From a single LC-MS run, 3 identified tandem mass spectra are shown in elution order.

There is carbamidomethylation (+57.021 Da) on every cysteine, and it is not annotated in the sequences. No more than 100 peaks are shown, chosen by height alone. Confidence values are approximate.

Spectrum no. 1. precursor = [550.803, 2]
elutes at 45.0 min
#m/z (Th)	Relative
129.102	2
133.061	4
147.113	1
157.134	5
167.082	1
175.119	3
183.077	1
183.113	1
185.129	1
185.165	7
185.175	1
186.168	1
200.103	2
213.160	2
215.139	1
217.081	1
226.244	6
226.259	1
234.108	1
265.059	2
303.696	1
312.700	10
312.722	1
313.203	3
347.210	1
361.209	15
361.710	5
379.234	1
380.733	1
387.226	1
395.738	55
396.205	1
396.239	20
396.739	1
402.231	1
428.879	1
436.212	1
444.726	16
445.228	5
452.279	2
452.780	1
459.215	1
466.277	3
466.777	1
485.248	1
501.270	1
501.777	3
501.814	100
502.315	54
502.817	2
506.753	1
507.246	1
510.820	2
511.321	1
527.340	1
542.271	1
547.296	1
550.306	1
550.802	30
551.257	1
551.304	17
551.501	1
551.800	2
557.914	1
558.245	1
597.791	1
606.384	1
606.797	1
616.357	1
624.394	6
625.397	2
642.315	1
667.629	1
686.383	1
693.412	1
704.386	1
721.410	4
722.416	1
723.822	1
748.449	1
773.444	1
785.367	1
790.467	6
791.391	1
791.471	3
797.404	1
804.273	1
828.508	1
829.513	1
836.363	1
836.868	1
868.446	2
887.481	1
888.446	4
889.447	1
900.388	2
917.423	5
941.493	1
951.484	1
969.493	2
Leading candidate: VLPS(+79.97)PPVRR
Assignment confidence: 99%
Theoretical neutral mass: 1099.5903 Da
Fragment ions: prec-H3PO4^2+ at 501.814; y(7)-H3PO4^2+ at 395.738; prec-H3PO4^2+ M+1 at 502.315; prec^2+ at 550.802; y(7)-H3PO4^2+ M+1 at 396.239; prec^2+ M+1 at 551.304; y(7)^2+ at 444.726; y(5)^2+ at 312.700; a(2) at 185.165; y(7)-H3PO4 at 790.467; y(5) at 624.394; y(7)^2+ M+1 at 445.228; y(7) at 888.446; y(1) at 175.119; y(5)^2+ M+1 at 313.203; y(7)-H3PO4 M+1 at 791.471; b(2) at 213.160; internal-PS(+79.97) at 265.059; prec-H3PO4^2+ M+2 at 502.817; y(5) M+1 at 625.397; y(8)-H3PO4^2+ at 452.279; y(6)-H3PO4^2+ at 347.210; y(7) M+1 at 889.447; y(8)^2+ at 501.270; y(8)-H3PO4^2+ M+1 at 452.780; y(7)-H3PO4^2+ M+2 at 396.739; b(4)-H3PO4 at 379.234; y(6)-H3PO4 at 693.412; b(8)-H3PO4 at 828.508; a(2) M+1 at 186.168; y(4) at 527.340; y(7)-NH3^2+ at 436.212; b(8)-H3PO4 M+1 at 829.513; y(6) at 791.391

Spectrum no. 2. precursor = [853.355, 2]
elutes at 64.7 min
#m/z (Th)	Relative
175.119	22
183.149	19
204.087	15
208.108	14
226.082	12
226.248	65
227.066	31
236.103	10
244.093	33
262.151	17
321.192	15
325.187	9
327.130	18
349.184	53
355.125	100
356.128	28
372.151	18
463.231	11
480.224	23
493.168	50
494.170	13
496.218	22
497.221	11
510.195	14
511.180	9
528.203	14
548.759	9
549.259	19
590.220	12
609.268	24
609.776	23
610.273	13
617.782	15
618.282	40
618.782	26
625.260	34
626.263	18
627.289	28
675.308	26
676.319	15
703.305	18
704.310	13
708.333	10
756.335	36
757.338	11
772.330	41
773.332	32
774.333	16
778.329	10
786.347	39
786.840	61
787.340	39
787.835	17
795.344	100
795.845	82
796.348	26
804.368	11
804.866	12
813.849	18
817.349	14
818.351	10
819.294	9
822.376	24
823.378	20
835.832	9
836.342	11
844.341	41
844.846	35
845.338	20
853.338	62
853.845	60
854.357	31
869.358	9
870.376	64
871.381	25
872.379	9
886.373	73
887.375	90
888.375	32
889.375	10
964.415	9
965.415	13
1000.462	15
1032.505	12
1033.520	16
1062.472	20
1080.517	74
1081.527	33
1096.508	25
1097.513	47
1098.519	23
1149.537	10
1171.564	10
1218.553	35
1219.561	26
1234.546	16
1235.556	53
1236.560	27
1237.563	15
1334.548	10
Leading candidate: QDQSS(+79.97)PINFEMSSR
Assignment confidence: 90%
Theoretical neutral mass: 1704.6815 Da
Fragment ions: b(3)-NH3 at 355.125; y(9) at 1080.517; y(7) at 870.376; y(3) at 349.184; prec-H2O^2+ at 844.341; y(6) at 756.335; prec-H2O^2+ M+1 at 844.846; b(6)-H3PO4 at 625.260; y(9) M+1 at 1081.527; b(2) at 244.093; b(2)-NH3 at 227.066; b(3)-NH3 M+1 at 356.128; y(7) M+1 at 871.381; y(5) at 609.268; y(4) at 480.224; y(1) at 175.119; b(6)-H3PO4 M+1 at 626.263; b(3) at 372.151; y(2) at 262.151; b(5)-H3PO4 at 528.203; y(5) M+1 at 610.273; prec-H3PO4^2+ M+1 at 804.866; b(2)-H2O at 226.082; prec-H3PO4^2+ at 804.368; y(6) M+1 at 757.338; y(11) at 1334.548; y(10)-H3PO4 at 1149.537; b(7)-NH3 at 819.294; y(7) M+2 at 872.379; internal-PIN at 325.187

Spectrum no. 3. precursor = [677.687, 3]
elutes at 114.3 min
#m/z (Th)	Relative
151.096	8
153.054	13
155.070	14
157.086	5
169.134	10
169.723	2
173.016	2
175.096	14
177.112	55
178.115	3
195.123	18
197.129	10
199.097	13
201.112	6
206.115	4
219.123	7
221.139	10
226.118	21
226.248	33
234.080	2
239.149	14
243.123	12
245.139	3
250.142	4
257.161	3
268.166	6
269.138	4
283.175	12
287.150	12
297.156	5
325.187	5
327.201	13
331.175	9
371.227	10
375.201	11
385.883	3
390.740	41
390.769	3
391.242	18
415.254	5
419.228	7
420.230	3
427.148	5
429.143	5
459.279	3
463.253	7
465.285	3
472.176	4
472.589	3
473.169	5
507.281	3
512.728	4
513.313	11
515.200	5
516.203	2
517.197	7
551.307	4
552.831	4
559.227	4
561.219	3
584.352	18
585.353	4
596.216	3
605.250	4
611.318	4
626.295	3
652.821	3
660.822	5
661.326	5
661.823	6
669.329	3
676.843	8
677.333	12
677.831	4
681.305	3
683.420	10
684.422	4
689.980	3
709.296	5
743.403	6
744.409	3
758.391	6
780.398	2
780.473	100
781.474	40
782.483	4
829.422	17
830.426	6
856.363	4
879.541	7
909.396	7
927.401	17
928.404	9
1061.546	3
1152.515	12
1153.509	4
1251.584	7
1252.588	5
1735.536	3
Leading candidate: S(+79.97)PSPFLFAPQVPVAPLQR
Assignment confidence: 85%
Also possible: SPS(+79.97)PFLFAPQVPVAPLQR (15%)
Theoretical neutral mass: 2030.0390 Da
Fragment ions for the first candidate: y(7) at 780.473; y(7)^2+ at 390.740; y(7) M+1 at 781.474; y(7)^2+ M+1 at 391.242; y(5) at 584.352; b(8) at 927.401; b(8)-H3PO4 at 829.422; b(10) at 1152.515; y(4) at 513.313; y(6) at 683.420; b(8) M+1 at 928.404; b(11) at 1251.584; b(8)-H2O at 909.396; y(8) at 879.541; b(7)-H3PO4 at 758.391; b(8)-H3PO4 M+1 at 830.426; internal-PVA at 268.166; b(6) at 709.296; b(11) M+1 at 1252.588; internal-PQV at 325.187; internal-APQ at 297.156; y(7) M+2 at 782.483; y(6) M+1 at 684.422; y(5) M+1 at 585.353; y(10)^2+ at 552.831; b(6)-H3PO4 at 611.318; b(10) M+1 at 1153.509; b(7) at 856.363; a(6) at 681.305; b(5) at 596.216; y(4)^2+ at 257.161

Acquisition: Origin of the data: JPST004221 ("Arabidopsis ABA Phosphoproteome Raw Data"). Sampled organism(s): Arabidopsis thaliana. Digest: trypsin. Instrument = Q Exactive; fragmentation = HCD.